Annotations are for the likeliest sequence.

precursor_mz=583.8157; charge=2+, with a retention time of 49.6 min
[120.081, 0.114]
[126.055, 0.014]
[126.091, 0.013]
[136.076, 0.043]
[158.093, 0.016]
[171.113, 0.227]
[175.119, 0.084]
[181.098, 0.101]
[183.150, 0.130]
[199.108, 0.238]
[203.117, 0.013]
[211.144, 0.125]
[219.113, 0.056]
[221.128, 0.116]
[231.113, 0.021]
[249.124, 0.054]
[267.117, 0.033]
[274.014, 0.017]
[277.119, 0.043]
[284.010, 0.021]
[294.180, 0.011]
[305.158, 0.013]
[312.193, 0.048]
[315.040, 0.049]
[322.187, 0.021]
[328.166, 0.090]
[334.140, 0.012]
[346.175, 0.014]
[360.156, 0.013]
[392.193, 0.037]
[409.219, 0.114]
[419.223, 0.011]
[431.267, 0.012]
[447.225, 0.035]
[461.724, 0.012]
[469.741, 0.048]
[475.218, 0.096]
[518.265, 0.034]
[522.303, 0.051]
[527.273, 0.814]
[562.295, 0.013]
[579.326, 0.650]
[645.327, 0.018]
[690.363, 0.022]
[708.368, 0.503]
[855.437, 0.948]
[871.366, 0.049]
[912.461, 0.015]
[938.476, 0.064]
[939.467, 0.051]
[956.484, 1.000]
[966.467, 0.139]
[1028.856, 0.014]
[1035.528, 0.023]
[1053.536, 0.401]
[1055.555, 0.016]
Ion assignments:
175.119,y1 +R
322.187,y2 +F
409.219,y3 +S
522.303,y4 +L
579.326,y5 +G
708.368,y6 +E
855.437,y7 +F
956.484,y8 +T
1053.536,y9 +P
527.273,y9++
211.144,b2 +IP
312.193,b3 +T
645.327,b6 +FEG
158.093,y1-NH3
305.158,y2-NH3
392.193,y3-NH3
562.295,y5-NH3
690.363,y6-H2O
346.175,y6-NH3++
938.476,y8-H2O
939.467,y8-NH3
469.741,y8-H2O++
1035.528,y9-H2O
518.265,y9-H2O++
294.180,b3-H2O
183.150,a2
171.113,internal GL
181.098,internal PT-H2O
199.108,internal PT
221.128,internal TF-CO
231.113,internal TF-H2O
249.124,internal TF
277.119,internal FE
334.140,internal FEG
447.225,internal FEGL
475.218,internal PTFE
120.081,imm F
Peptide call: IPTFEGLSFR (confident, 99%)
Molecular formula: C55H83N13O15; Calculated monoisotopic mass: 1165.6132 Da; Cleavages seen: 9 of 9; Taxon: Homo sapiens; Precursor neutral mass: 1165.617 Da

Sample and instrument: Sample organism: Homo sapiens. Peptide fragmentation: HCD.